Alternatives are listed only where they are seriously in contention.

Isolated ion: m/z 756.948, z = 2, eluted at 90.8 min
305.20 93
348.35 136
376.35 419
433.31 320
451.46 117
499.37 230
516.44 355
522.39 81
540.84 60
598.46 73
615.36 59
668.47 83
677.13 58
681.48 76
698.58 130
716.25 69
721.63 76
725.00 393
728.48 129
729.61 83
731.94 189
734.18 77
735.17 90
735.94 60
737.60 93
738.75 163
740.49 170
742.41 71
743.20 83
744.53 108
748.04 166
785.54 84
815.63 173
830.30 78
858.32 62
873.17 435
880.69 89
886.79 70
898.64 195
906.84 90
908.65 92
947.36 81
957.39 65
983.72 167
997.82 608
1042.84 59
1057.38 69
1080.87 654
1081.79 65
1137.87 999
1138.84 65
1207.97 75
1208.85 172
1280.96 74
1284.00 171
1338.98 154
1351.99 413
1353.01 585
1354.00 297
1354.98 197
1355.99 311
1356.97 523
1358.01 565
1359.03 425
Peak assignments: 516.44: y4, 615.36: y5 +V, 728.48: y6 +I, 815.63: y7 +S, 886.79: y8 +A, 983.72: y9 +P, 1080.87: y10 +P, 540.84: y10++, 1137.87: y11 +G, 376.35: b1 +[TMTpro]-A, 433.31: b2 +G, 698.58: b5 +PPA, 785.54: b6 +S, 898.64: b7 +I, 997.82: b8 +V, 1207.97: b10 +PL, 1338.98: b11 +M, 499.37: y4-NH3, 598.46: y5-NH3, 681.48: b5-NH3, 880.69: b7-H2O, 348.35: a1, 748.04: parent-H2O++, 1081.79: y10 iso1, 1138.84: y11 iso1
Sequences that fit:
1) [TMTpro]-AGPPASIVPLMR 0.99
Monoisotopic mass: 1511.8819 Da
Intensity explained: 44%
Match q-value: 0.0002
Species: Homo sapiens
Measured neutral mass: 1511.881 Da
Residues the ladder does not order: P9-L10

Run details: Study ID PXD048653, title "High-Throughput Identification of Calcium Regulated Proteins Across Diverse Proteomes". The specimen is from Homo sapiens. Digestion of the proteins employed trypsin. The peptide ions were fragmented by CID; the mass spectrometer was Orbitrap Eclipse. Expect fragment mass errors of up to 0.5 m/z.